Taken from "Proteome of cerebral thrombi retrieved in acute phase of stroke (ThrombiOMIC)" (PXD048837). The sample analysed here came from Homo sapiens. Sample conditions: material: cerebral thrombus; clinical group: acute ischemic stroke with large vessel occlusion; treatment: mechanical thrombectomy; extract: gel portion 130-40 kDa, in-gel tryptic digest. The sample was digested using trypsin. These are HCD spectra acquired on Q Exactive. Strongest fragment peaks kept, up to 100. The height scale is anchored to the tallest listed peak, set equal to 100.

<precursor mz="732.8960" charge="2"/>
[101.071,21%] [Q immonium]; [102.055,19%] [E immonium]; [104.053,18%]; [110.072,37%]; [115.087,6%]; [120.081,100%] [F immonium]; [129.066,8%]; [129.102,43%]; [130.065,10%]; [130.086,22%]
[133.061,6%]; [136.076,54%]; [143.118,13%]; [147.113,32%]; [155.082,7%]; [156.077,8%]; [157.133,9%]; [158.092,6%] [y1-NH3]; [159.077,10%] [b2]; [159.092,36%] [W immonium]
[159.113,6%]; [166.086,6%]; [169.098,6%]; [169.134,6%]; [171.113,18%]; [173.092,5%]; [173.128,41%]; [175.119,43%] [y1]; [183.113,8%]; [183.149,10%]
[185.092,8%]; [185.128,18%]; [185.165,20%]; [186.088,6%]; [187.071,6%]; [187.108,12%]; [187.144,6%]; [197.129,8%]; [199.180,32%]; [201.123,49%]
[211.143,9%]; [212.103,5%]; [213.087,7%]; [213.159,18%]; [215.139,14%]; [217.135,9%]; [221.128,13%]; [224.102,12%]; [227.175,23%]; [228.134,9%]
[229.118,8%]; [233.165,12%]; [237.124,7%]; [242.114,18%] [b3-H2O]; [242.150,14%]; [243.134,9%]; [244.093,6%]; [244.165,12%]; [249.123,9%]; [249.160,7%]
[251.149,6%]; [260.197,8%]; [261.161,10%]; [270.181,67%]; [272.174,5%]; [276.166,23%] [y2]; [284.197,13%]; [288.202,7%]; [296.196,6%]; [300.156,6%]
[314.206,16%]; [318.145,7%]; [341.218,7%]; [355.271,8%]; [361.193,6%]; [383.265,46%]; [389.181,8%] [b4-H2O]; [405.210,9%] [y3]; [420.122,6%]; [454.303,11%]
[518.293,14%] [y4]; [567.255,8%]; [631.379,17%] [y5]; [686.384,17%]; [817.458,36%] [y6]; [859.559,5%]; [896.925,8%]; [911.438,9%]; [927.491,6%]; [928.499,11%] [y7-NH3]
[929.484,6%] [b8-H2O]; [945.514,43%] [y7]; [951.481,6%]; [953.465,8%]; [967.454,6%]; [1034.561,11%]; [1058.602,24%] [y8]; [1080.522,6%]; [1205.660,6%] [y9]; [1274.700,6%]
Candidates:
1. ASTFLQWILETR	secure
PTMs: none
Molecular formula: C68H105N17O19
Monoisotopic mass: 1463.7773 Da
Mass error: +0.1 ppm
Share of listed intensity explained: 29%
Cleavages seen: 10 of 11
Source protein: Spectrin alpha chain, erythrocytic 1 (SPTA1, P02549)
Protein's organism: Homo sapiens
Measured neutral mass: 1463.777 Da
Cleavage: one end was not made by the enzyme